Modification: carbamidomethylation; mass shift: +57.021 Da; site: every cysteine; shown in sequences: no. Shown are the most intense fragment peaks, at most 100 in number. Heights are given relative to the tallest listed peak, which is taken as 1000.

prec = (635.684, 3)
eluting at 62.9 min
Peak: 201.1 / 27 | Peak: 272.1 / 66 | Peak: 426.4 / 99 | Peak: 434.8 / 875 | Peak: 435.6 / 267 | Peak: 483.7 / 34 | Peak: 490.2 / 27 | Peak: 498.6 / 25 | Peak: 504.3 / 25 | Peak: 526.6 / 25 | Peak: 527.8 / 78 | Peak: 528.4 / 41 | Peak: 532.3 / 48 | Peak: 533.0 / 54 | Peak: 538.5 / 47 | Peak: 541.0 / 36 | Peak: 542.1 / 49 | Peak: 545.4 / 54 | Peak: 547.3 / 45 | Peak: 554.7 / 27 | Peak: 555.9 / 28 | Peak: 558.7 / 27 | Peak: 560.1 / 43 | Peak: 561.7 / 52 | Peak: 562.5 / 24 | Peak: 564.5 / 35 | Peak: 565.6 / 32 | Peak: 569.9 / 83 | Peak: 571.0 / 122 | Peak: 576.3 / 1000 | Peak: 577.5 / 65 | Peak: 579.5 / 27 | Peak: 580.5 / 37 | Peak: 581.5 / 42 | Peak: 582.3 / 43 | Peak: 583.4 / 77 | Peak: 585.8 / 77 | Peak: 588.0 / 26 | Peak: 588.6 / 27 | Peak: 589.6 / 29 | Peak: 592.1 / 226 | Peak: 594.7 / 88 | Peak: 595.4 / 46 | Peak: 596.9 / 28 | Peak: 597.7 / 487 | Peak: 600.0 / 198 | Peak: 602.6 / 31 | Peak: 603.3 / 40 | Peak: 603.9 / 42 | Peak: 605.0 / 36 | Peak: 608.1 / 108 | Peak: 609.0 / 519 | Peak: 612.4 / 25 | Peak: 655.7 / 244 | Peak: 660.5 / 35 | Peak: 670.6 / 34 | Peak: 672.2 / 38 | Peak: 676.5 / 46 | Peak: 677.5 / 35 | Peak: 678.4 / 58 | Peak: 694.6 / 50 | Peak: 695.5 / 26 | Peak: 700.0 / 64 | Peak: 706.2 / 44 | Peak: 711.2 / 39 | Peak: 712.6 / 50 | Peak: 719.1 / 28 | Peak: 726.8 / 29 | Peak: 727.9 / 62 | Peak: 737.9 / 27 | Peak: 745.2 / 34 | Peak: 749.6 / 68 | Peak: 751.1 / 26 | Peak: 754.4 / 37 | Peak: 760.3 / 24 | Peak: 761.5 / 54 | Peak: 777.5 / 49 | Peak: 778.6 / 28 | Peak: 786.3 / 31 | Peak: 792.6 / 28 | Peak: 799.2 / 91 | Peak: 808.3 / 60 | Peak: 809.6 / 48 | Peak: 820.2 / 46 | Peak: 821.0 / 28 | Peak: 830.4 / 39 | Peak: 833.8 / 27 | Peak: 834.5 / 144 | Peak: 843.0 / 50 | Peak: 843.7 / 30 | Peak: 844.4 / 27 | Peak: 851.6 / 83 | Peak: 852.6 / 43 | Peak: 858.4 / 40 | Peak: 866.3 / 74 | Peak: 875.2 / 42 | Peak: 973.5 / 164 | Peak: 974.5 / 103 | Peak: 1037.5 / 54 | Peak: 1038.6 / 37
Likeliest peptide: DLFRKTM[+15.9949]EPVERVLR
How sure: secure
Mods: oxidation on M7; Elemental formula: C83H141N25O24S; Monoisotopic mass: 1904.0302 Da; Intensity explained: 21%; Cleavages seen: 5 of 14; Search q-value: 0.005; Protein match: Probable heat shock protein ssa2 (ssa2, O59855); Position in protein: 306-320; Taxon: Schizosaccharomyces pombe; Precursor neutral mass: 1904.030 Da
Matched peaks: y7^2+ = 434.8 | b4 = 532.3 | y14^3+ = 597.7 | b5 = 660.5 | b6 = 761.5 | y7-NH3 = 851.6 | y7-NH3 iso1 = 852.6 | b8 = 1037.5 | b8 iso1 = 1038.6

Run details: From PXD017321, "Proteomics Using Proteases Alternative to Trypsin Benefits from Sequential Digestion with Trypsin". organism=Schizosaccharomyces pombe OY26. Sample details: strain: oy26; material: whole cell lysate; extract: in-gel digest with AspN. Enzyme: Asp-N. Fragmentation was carried out by CID, with LTQ Orbitrap Elite as the instrument. Low-resolution MS/MS; allow 0.5 m/z on fragment masses.